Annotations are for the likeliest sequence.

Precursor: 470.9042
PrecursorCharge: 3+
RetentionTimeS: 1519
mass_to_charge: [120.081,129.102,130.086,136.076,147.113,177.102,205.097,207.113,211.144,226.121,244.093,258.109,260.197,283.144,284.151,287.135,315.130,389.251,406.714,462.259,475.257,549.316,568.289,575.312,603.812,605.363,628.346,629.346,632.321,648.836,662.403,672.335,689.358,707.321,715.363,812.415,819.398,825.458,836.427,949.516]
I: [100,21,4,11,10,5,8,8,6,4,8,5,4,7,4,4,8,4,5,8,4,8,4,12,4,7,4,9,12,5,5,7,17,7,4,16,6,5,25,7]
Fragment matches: [(147.113, "y1 +K"), (389.251, "y3 +NK"), (575.312, "y5 +GE"), (689.358, "y6 +N"), (836.427, "y7 +F"), (949.516, "y8 +L"), (475.257, "y8++"), (568.289, "y10++ +DA"), (603.812, "y11++ +A"), (632.321, "y12++ +G"), (205.097, "b2 +FG"), (129.102, "y1-H2O"), (130.086, "y1-NH3"), (672.335, "y6-NH3"), (819.398, "y7-NH3"), (177.102, "a2"), (244.093, "int(EN)"), (258.109, "int(ADA)"), (315.130, "int(GADA)"), (120.081, "imm(F)")]
Best hit: FGADALFNGENKK
Probability: 0.90
Formula: C63H95N17O20; Matched intensity: 67%; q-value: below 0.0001; Species: Cellulophaga lytica; Precursor neutral mass: 1409.691 Da

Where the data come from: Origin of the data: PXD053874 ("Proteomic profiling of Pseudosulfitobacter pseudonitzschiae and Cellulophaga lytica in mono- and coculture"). Species listed for the study: Cellulophaga lytica and Pseudosulfitobacter pseudonitzschiae. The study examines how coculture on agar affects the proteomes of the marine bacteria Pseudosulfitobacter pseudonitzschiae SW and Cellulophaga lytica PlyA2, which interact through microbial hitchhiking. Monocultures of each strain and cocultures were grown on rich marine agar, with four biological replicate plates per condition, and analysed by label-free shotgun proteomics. Sample details: material: cells from agar colonies; medium: RMAR agar (1.2% agar). The proteins were cleaved with trypsin. Measured on Orbitrap Exploris 480 (HCD).